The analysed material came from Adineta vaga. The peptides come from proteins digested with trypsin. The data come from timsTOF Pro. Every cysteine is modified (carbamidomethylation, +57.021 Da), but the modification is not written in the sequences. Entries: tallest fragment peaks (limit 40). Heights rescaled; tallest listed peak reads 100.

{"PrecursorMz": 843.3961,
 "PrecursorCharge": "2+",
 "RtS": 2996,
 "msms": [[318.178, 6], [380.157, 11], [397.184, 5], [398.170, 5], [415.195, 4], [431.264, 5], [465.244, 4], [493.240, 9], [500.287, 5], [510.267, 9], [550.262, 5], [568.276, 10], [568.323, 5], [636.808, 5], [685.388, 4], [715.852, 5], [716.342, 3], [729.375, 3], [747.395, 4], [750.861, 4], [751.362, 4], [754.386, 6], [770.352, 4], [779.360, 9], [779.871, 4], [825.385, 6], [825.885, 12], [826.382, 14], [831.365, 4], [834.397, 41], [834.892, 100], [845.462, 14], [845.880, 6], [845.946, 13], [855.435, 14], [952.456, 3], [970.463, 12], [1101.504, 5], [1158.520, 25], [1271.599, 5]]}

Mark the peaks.
y3 318.178
y4 431.264
y5 568.323
y7 754.386
y8 855.435
y9 970.463
y10 1101.504
y11 1158.520
y12 1271.599
y15^2 750.861
b5 415.195
b8 716.342
b9 831.365
b16^2 770.352
y9-18 952.456
b5-18 397.184
b5-17 398.170
b6-18 510.267
b7-17 568.276
prec-18^2 834.397
prec-17^2 834.892
y15^2 13C 751.362

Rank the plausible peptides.
QGAGTLGMDTGEHLGNK
Confidence in the match: high, 99%